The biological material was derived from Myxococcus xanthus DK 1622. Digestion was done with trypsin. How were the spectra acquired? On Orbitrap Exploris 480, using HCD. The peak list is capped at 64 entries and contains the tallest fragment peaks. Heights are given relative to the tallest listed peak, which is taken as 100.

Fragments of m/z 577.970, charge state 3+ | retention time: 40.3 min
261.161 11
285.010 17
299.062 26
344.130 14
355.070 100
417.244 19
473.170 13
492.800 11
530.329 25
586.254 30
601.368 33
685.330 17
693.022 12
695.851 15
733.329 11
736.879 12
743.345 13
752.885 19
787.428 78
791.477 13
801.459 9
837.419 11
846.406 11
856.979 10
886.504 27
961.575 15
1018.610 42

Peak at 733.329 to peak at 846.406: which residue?
The separation is 113.077, consistent with leucine or isoleucine (L/I) at residue mass 113.084.

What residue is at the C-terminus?
The residue is glutamate (E).

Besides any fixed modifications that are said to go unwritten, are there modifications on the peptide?
No.

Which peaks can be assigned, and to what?
m/z 417.244: y3
m/z 530.329: y4
m/z 601.368: y5
m/z 787.428: y7
m/z 886.504: y8
m/z 261.161: b2
m/z 733.329: b6
m/z 846.406: b7
m/z 344.130: int(PMD)
m/z 473.170: int(PMDE)
m/z 586.254: int(PMDEL)

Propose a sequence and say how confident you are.
FIPMDELVGEALLRE - near certain

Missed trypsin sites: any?
Yes, 1; the enzyme did not cut after R14.

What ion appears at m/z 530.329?
For m/z 530.329, the assignment is y4: the last 4 residues (LLRE), charge 1+.

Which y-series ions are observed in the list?
y3, y4, y5, y7 and y8.